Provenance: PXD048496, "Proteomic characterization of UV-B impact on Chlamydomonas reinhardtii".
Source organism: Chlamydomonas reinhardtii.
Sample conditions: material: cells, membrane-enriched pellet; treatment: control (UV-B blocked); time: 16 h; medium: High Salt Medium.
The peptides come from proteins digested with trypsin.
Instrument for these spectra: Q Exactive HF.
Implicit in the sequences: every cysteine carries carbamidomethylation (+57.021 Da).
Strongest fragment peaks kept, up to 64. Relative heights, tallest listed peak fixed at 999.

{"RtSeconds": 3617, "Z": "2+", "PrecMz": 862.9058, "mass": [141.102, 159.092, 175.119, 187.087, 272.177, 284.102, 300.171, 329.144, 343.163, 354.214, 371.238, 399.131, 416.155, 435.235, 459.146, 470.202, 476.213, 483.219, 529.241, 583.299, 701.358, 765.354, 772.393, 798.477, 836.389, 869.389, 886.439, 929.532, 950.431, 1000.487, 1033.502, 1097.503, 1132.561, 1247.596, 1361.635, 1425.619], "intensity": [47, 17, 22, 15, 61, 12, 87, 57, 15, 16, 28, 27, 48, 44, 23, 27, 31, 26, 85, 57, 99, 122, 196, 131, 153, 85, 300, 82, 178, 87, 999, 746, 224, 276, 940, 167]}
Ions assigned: {"175.119": "y1 +R", "435.235": "y3 +M[Oxidation]L", "765.354": "y6 +SQD", "836.389": "y7 +A", "950.431": "y8 +N", "1097.503": "y9 +F", "1425.619": "y12 +NDV", "300.171": "b2 +LW", "529.241": "b4 +ND", "371.238": "y3-CH4SO", "701.358": "y6-CH4SO", "772.393": "y7-CH4SO", "886.439": "y8-CH4SO", "1033.502": "y9-CH4SO", "1247.596": "y11-CH4SO", "1361.635": "y12-CH4SO", "272.177": "a2", "329.144": "int. NDV", "416.155": "int. WND", "476.213": "int. NDVF", "159.092": "immonium W"}
Candidate peptides:
1. LWNDVFNASQDM[Oxidation]LR (confidence 0.99)
Modified residues: oxidation on M12 | Molecular formula: C75H113N21O24S | Mass error: -1.0 ppm | Matched intensity: 84% | Cleavages seen: 8 of 13 | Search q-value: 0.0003 | Protein: Malate synthase (MS1, Q6X898) | Position in protein: 225-238 | Observed mass: 1723.797 Da